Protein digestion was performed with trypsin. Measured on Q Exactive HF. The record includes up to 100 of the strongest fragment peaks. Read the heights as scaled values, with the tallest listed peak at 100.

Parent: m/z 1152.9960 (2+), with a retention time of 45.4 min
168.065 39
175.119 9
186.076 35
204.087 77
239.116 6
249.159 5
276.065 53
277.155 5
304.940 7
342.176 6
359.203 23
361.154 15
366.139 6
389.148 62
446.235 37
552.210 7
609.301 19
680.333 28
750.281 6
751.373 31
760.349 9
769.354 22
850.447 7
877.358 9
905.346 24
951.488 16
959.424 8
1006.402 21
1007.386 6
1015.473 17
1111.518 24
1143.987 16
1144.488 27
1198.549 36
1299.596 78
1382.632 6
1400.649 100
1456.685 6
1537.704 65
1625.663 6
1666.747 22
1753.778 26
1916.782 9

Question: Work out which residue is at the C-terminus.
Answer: Arginine, written R.

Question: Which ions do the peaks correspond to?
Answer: y1 at 175.119 | int IY-28 at 249.159 | b2 at 276.065 | int IY at 277.155 | y3-17 at 342.176 | y3 at 359.203 | a3 at 361.154 | b3 at 389.148 | y4 at 446.235 | b4 at 552.210 | y5 at 609.301 | y6 at 680.333 | b6-18 at 750.281 | y7 at 751.373 | y14-18^2 at 760.349 | y14^2 at 769.354 | y8 at 850.447 | b7 at 905.346 | y9 at 951.488 | y18^2 at 1015.473 | y10 at 1111.518 | precursor-18^2 at 1143.987 | precursor-17^2 at 1144.488 | y11 at 1198.549 | y12 at 1299.596 | y13-18 at 1382.632 | y13 at 1400.649 | y14 at 1537.704 | b14 at 1625.663 | y15 at 1666.747 | y16 at 1753.778

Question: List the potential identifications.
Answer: C(+57.02)DIYSEHTTSC(+57.02)TVAAYSPSR - 99%

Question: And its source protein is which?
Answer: Actin-interacting protein 1 (DPMN_067176, A0A9D4BL51), residues 52 to 71.